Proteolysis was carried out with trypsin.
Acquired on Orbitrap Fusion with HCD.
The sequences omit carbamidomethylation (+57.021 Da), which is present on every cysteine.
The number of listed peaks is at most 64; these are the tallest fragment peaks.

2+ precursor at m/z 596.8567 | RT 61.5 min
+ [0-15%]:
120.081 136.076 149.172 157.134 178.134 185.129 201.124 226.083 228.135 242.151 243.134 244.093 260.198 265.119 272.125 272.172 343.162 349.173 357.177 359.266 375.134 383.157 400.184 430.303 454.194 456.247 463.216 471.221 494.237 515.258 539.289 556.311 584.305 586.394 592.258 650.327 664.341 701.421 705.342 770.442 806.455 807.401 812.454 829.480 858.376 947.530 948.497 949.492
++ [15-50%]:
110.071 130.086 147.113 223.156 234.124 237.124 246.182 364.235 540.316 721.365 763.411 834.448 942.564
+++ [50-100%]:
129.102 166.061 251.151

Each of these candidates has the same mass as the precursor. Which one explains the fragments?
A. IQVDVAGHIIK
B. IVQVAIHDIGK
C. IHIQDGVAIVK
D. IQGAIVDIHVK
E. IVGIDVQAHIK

C (IHIQDGVAIVK). b and y ions that find a matching peak: 5 for A, 2 for B, 15 for C, 5 for D and 3 for E.

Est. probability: 0.99
Annotation:
immonium H 110.071
y1-H2O 129.102
y1-NH3 130.086
y1 147.113
AI-CO internal 157.134
AI internal 185.129
a2 223.156
GVA internal 228.135
IQ internal 242.151
QD internal 244.093
y2 246.182
b2 251.151
DGV internal 272.125
DGVA internal 343.162
IQD internal 357.177
y3 359.266
b3 364.235
QDGV internal 400.184
y4 430.303
HIQD internal 494.237
y10++ 540.316
y6 586.394
b6 664.341
y7 701.421
b7 763.411
a8 806.455
y8-NH3 812.454
y8 829.480
b8 834.448
y9 942.564
b9 947.530